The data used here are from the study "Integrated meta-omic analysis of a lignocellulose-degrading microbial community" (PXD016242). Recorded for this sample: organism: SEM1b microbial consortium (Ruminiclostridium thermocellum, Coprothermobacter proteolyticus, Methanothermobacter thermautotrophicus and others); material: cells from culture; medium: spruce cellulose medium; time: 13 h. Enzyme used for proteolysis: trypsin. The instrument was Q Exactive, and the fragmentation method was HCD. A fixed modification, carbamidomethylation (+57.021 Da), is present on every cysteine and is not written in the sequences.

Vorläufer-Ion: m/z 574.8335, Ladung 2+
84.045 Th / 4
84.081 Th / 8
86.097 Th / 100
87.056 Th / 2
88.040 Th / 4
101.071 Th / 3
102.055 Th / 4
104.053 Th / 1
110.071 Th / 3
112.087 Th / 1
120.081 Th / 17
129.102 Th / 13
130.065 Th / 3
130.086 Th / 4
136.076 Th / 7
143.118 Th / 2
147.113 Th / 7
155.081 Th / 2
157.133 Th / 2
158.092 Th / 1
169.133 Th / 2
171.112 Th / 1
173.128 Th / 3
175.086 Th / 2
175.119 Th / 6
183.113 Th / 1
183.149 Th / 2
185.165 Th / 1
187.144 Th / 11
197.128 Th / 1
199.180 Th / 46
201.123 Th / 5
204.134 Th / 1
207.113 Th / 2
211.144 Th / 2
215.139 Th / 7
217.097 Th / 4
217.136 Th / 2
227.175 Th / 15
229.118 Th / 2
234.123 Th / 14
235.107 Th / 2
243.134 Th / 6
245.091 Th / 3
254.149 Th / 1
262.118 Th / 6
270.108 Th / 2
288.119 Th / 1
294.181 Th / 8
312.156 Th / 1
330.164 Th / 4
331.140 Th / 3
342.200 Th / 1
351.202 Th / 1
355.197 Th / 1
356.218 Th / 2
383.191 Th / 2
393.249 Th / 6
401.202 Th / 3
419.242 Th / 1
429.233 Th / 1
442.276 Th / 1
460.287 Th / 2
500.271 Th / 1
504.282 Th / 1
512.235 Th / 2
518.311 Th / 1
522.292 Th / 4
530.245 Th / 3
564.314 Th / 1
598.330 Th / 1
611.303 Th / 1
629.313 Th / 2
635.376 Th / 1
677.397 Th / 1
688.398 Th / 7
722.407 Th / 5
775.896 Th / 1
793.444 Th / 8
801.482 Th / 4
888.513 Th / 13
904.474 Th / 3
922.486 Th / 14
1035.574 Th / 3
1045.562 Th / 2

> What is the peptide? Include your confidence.
LLEASLEVFK (very high)

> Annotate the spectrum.
86.097 is L/I immonium | 199.180 is a2 | 120.081 is F immonium | 227.175 is b2 | 922.486 is y8 | 129.102 is y1-H2O | 793.444 is y7 | 294.181 is y2 | 84.081 is K-NH3 immonium | 215.139 is int LE-CO | 147.113 is y1 | 243.134 is int LE | 393.249 is y3 | 201.123 is int SL | 722.407 is y6 | 130.086 is y1-NH3 | 102.055 is E immonium | 84.045 is E-H2O immonium | 522.292 is y4 | 330.164 is int SLE | 173.128 is int SL-CO | 401.202 is int LEAS | 1035.574 is y9 | 904.474 is y8-H2O | 270.108 is int EAS-H2O | 229.118 is int EV | 356.218 is b3 | 635.376 is y5 | 312.156 is int SLE-H2O | 183.113 is int SL-H2O | 429.233 is int SLEV | 342.200 is int LEV | 288.119 is int EAS | 504.282 is y4-H2O

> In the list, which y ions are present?
y1, y2, y3, y4, y5, y6, y7, y8 and y9.

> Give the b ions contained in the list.
b2 and b3.

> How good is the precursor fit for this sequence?
Computed m/z 574.8317, giving +3.1 ppm error.

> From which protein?
Carboxyl-protease (COPRO5265_0964, B5Y942, Coprothermobacter proteolyticus), residues 368 to 377.